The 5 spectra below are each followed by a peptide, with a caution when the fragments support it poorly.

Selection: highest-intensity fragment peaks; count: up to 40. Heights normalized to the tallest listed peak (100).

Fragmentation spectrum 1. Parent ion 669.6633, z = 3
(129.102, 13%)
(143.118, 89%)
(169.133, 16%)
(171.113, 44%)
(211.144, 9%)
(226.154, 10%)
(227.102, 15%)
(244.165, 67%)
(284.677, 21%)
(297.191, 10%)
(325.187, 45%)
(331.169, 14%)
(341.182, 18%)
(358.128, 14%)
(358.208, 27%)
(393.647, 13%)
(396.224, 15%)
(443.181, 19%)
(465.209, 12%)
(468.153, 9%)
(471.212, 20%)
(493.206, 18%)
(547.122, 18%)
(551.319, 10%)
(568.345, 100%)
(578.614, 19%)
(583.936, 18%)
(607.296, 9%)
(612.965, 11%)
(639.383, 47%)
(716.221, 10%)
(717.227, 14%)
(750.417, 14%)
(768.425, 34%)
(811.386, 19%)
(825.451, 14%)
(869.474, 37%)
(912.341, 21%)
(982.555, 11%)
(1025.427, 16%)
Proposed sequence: VAPEEHPVLLTEAPLNPK with an iron(III) ion in place of three protons (+52.911 Da); the site is not settled
How sure: strong
Peak identities: y1-H2O = 129.102 | a2 = 143.118 | b2 = 171.113 | PL internal = 211.144 | y2-H2O = 226.154 | y2 = 244.165 | y5++ = 284.677 | PLN internal = 325.187 | y3-NH3 = 341.182 | y3 = 358.208 | APLN internal = 396.224 | y5-NH3 = 551.319 | y5 = 568.345 | y16+++ = 612.965 | y6 = 639.383 | b6 = 716.221 | y7-H2O = 750.417 | y7 = 768.425 | y8 = 869.474 | b8 = 912.341 | y9 = 982.555 | b9 = 1025.427

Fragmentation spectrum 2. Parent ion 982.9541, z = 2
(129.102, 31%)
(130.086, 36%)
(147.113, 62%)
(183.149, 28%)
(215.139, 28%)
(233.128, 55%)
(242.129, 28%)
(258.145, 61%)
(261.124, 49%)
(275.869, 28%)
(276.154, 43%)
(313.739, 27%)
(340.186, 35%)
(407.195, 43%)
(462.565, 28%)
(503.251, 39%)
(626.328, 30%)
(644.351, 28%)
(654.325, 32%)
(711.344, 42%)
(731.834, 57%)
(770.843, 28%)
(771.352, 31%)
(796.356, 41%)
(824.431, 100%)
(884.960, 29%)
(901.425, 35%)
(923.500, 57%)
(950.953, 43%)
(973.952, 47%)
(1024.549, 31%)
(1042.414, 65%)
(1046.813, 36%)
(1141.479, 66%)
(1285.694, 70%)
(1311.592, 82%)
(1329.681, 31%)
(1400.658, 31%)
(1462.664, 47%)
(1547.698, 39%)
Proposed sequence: YPIEHGIITNW(kyn)DDMEK
How sure: strong
Mods: oxidation to kynurenine on W11 | Chemical formula: C87H129N21O29S | Mass error: -2.5 ppm | Share of listed intensity explained: 52%
Peak identities: y1-H2O = 129.102 | y1-NH3 = 130.086 | y1 = 147.113 | IT internal = 215.139 | a2 = 233.128 | y2-H2O = 258.145 | b2 = 261.124 | y2 = 276.154 | PIE internal = 340.186 | y3 = 407.195 | b4 = 503.251 | y12++ = 731.834 | b13-NH3++ = 771.352 | y13++ = 796.356 | y15++ = 901.425 | b8 = 923.500 | precursor-H2O++ = 973.952 | b9 = 1024.549 | y8 = 1042.414 | y12 = 1462.664

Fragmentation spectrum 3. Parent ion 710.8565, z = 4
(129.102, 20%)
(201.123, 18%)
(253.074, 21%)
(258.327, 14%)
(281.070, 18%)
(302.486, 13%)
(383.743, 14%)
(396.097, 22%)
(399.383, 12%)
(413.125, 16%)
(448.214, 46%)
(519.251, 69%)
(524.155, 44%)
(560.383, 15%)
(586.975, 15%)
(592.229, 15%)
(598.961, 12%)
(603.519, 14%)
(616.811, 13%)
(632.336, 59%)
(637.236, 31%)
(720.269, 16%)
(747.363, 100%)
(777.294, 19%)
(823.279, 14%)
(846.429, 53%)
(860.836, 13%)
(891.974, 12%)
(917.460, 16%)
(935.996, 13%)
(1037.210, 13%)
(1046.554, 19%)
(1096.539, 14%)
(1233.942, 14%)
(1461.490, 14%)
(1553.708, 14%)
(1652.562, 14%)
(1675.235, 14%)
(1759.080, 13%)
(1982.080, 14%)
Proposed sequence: C(pyrocam)HDQLTGLDSEKVSKISLVDLAGSER
How sure: weak
Peak identities: IS internal = 201.123 | a2 = 253.074 | b2 = 281.070 | b3 = 396.097 | y4 = 448.214 | y5 = 519.251 | b4 = 524.155 | b16+++ = 598.961 | y6 = 632.336 | b5 = 637.236 | b6-H2O = 720.269 | y7 = 747.363 | b7-H2O = 777.294 | y8 = 846.429 | y10 = 1046.554

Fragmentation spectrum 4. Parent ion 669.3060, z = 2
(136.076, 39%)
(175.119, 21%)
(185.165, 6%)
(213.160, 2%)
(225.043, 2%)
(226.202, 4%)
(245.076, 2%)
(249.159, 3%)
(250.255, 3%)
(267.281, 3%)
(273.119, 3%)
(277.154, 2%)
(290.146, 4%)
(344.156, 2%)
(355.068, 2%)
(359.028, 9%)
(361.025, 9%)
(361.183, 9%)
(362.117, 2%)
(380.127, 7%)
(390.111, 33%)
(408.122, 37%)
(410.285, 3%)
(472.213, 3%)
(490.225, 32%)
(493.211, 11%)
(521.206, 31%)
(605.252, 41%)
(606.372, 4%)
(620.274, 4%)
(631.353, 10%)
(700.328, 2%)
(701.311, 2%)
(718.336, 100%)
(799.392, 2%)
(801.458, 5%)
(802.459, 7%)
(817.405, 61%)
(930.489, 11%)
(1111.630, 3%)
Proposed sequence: C(pyrocam)TYLVLDEADR
How sure: moderate
Peak identities: Imm-Y = 136.076 | y1 = 175.119 | LV-CO internal = 185.165 | LV internal = 213.160 | DE internal = 245.076 | YL-CO internal = 249.159 | y2-NH3 = 273.119 | YL internal = 277.154 | y2 = 290.146 | y3-NH3 = 344.156 | y3 = 361.183 | a3 = 380.127 | b3-H2O = 390.111 | b3 = 408.122 | y4-H2O = 472.213 | y4 = 490.225 | a4 = 493.211 | b4 = 521.206 | y5 = 605.252 | b5 = 620.274 | y6-H2O = 700.328 | y6-NH3 = 701.311 | y6 = 718.336 | y7-H2O = 799.392 | y7 = 817.405 | y8 = 930.489

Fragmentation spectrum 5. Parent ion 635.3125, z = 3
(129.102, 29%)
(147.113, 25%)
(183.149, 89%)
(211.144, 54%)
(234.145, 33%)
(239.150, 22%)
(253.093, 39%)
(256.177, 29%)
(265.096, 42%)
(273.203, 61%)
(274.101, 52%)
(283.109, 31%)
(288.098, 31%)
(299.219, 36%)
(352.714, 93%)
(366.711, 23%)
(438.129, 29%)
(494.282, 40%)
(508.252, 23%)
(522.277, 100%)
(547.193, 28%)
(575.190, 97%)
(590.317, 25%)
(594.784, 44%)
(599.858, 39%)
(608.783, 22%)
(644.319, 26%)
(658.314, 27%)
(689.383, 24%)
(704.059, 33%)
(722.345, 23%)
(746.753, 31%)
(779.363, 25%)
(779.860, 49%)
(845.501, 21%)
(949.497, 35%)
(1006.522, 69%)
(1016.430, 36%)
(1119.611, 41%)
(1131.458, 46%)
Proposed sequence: VREHPILGPYVQDLSK, carrying an iron(III) ion in place of three protons (+52.911 Da) at an undetermined site
How sure: strong
Peak identities: y1-H2O = 129.102 | y1 = 147.113 | y2 = 234.145 | b2-NH3 = 239.150 | b2 = 256.177 | b4++ = 288.098 | b3 = 438.129 | a4 = 547.193 | b4 = 575.190 | y5 = 590.317 | y6 = 689.383 | b13++ = 779.363 | y8 = 949.497 | y9 = 1006.522 | y10 = 1119.611

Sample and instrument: The biological source of the sample is Homo sapiens. Cleavage enzyme: trypsin. Which instrument? Orbitrap Fusion.